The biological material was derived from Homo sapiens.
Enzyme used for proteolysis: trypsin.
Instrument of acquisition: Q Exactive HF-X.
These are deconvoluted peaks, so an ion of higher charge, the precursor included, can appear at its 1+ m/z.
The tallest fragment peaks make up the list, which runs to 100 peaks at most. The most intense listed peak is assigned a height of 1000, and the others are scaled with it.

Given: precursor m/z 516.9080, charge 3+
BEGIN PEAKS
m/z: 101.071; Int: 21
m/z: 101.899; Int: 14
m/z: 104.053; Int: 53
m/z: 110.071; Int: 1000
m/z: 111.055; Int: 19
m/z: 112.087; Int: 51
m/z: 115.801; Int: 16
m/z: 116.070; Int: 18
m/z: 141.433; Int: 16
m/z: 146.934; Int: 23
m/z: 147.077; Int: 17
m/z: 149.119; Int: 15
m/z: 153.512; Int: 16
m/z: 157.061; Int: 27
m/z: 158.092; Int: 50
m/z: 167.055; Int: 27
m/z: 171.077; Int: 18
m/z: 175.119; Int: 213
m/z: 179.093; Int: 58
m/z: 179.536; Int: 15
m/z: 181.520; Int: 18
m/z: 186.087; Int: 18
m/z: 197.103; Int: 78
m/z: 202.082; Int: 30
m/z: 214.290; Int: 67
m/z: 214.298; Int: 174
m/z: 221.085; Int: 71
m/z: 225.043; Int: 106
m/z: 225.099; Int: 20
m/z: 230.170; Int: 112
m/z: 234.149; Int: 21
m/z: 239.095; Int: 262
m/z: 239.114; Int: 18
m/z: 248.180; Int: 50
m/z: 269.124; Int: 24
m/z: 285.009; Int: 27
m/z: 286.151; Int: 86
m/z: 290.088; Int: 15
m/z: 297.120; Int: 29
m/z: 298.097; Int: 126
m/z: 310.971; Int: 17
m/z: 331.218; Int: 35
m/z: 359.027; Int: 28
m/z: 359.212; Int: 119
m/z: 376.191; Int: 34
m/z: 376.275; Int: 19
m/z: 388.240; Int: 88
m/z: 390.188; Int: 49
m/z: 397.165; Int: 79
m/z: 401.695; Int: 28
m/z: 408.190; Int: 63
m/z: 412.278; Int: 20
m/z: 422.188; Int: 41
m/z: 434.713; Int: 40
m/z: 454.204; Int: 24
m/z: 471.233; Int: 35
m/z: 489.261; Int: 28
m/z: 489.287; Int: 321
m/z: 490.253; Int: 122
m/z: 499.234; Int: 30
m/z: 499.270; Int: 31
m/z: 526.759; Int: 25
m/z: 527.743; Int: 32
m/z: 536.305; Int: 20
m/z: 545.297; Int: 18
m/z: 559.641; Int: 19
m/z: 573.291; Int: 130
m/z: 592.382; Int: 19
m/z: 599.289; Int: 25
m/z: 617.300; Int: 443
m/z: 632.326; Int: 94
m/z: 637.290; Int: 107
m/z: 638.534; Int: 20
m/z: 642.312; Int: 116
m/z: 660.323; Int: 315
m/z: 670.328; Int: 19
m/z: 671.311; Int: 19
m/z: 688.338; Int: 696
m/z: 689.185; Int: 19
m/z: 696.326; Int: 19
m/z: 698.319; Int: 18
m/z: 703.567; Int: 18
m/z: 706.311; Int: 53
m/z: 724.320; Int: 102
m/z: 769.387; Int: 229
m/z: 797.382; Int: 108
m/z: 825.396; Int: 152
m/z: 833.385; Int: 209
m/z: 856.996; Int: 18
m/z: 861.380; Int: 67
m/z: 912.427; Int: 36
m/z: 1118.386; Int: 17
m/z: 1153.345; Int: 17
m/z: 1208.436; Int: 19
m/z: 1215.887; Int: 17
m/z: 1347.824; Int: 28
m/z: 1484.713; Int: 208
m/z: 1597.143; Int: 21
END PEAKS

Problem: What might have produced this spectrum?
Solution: [TMT6plex]-EMM[Oxidation]SHAEGQQR
Estimated probability: 0.98

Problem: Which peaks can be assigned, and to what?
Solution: 101.071 (immonium Q) | 104.053 (immonium M) | 110.071 (immonium H) | 112.087 (immonium R-NH3) | 158.092 (y1-NH3) | 175.119 (y1) | 186.087 (int GQ) | 197.103 (int SH-CO) | 225.099 (int SH) | 230.170 (tag ion) | 286.151 (y2-NH3) | 331.218 (a1) | 359.212 (b1) | 422.188 (b5-H2O²⁺) | 471.233 (y4-NH3) | 490.253 (b2) | 573.291 (b3-CH4SO) | 599.289 (y5-H2O) | 617.300 (y5) | 637.290 (b3) | 660.323 (b4-CH4SO) | 670.328 (y6-H2O) | 671.311 (y6-NH3) | 688.338 (y6) | 696.326 (a4) | 706.311 (b4-H2O) | 724.320 (b4) | 797.382 (b5-CH4SO) | 825.396 (y7) | 833.385 (a5) | 861.380 (b5) | 912.427 (y8)